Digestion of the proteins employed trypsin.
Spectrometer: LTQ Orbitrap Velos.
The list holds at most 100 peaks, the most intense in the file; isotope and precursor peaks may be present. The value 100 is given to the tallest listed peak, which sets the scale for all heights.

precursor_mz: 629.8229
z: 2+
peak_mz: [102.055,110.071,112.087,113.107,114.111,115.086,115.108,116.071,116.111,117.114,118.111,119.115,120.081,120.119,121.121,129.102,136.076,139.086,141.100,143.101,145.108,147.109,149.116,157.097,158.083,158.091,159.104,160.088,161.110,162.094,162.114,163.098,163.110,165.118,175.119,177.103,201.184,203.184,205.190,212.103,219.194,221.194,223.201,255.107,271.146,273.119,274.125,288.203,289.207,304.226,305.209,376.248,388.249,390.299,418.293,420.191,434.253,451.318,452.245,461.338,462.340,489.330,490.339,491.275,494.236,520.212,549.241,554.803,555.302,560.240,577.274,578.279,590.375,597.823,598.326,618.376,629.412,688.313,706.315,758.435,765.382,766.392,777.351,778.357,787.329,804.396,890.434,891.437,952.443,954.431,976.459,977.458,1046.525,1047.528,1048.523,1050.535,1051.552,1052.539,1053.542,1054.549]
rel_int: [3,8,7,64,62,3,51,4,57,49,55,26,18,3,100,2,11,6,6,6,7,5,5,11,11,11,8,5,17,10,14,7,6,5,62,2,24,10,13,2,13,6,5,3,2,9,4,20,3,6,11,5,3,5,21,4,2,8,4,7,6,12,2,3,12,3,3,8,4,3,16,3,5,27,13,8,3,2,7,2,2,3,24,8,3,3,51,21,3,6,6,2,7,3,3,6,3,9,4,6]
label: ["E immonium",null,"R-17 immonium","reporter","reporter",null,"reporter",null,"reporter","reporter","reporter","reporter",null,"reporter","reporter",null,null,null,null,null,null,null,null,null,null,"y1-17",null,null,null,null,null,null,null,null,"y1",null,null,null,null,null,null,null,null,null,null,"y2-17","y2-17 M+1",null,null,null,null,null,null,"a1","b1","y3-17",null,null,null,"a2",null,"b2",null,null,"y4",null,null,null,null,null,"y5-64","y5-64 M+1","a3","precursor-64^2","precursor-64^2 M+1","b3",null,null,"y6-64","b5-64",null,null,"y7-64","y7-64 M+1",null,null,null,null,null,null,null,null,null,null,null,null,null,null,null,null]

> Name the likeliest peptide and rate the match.
[iTRAQ8plex]-LAEM[Oxidation]GFDR [confident, 99%]

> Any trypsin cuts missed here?
Zero.

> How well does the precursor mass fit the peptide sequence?
Error in ppm: -1.4 (calculated m/z 629.8238).

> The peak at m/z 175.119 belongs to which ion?
m/z 175.119 = y1; the last residue (R), charge 1+.